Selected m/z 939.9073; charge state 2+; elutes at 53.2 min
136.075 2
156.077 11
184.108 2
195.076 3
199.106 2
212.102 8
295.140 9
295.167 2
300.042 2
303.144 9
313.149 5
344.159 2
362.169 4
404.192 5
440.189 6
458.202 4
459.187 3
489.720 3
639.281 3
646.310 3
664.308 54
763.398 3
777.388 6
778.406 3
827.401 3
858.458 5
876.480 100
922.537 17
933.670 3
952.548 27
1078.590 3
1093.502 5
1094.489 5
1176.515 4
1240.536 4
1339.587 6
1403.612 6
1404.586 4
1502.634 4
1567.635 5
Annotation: 136.075 (imm Y), 156.077 (y1), 184.108 (a2), 195.076 (b2-NH3), 199.106 (PT internal), 212.102 (b2), 295.140 (b3-H2O), 303.144 (y2), 313.149 (b3), 344.159 (PTY-H2O internal), 362.169 (PTY internal), 404.192 (y3), 458.202 (b4-H2O), 459.187 (b4-NH3), 639.281 (b5), 664.308 (y5), 777.388 (y6), 1093.502 (y9), 1240.536 (y10), 1339.587 (y11-CH4SO), 1403.612 (y11)
Call: NPTYYM[Oxidation]SNDIPYTFH
How sure: high
Calculated monoisotopic mass: 1877.7931 Da; Precursor mass error: +3.7 ppm; Intensity explained: 43%; Bonds covered: 10 of 14; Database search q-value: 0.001; Source protein: Xaa-Pro aminopeptidase 3 (XPNPEP3, Q9NQH7); Position in protein: 102-116; Stretches of unproven order: N1-P2, S7-D9, P11-Y12

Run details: Biological source: Homo sapiens. Sample details: strain: C1R.B*07:02; material: B-lymphoblastoid cells; genotype: transfected with HLA-B*07:02; treatment: uninfected; extract: HLA class I peptides immunopurified with W6/32 antibody; fraction: pool 3. Protease: none. Tandem mass spectra were obtained on Q Exactive.